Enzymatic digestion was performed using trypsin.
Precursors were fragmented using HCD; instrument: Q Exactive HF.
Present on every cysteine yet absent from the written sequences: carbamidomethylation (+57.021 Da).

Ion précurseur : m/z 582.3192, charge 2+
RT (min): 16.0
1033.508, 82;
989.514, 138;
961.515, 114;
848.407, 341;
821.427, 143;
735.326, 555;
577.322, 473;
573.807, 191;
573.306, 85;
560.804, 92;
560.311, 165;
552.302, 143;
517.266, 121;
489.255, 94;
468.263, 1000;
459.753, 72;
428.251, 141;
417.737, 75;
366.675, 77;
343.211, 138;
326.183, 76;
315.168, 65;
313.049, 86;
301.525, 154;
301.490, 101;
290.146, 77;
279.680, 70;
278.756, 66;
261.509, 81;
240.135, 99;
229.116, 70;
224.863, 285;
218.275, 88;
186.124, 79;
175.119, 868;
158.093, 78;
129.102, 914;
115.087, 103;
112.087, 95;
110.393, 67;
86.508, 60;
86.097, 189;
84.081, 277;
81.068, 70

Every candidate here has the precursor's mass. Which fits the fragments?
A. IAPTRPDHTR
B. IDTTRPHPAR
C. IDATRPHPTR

The answer is IDTTRPHPAR, option B. Matched b and y ions by option: 2 for A, 8 for B and 4 for C.

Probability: 0.98
Annotation: 175.12 y1 +R, 343.21 y3 +PA, 577.32 y5 +PH, 417.74 y7^2+ +TR, 468.26 y8^2+ +T, 229.12 b2 +ID, 821.43 b7, 989.51 b9 +PA, 158.09 y1-NH3, 326.18 y3-NH3, 459.75 y8-NH3^2+, 1033.51 y9-NH3, 517.27 y9-NH3^2+, 961.52 a9, 573.31 precursor-H2O^2+, 573.81 precursor-NH3^2+, 86.10 immonium L/I, 112.09 immonium R-NH3